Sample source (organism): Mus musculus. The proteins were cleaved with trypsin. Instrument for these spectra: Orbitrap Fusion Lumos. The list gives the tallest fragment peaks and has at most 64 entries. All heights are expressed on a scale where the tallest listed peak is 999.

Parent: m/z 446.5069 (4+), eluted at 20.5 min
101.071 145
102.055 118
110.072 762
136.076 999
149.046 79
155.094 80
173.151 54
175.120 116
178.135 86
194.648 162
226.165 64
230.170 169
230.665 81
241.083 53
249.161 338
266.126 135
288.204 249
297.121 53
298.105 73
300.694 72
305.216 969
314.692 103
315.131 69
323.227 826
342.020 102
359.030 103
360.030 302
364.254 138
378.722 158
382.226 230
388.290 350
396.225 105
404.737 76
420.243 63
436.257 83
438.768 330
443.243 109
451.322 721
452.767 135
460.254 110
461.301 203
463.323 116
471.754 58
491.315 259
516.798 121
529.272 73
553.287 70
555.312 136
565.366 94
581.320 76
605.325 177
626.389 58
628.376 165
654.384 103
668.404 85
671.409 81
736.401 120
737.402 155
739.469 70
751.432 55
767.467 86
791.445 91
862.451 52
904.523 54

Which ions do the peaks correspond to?
- immonium Q, 101.07
- immonium E, 102.06
- immonium H, 110.07
- immonium Y, 136.08
- y1(2+), 226.17
- int(QEG-H2O), 297.12
- intact tag, 305.22
- int(QEG), 315.13
- y1, 451.32
- b5(2+), 452.77
- b6(2+), 516.80
- y2, 565.37
- b7(2+), 581.32
- b3, 668.40
- a4, 739.47
- y4, 751.43
- b4, 767.47
- b5, 904.52

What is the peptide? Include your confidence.
(+304.21)-LYSVHQEGNK(+304.21) 99%

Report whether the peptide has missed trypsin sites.
Zero missed sites.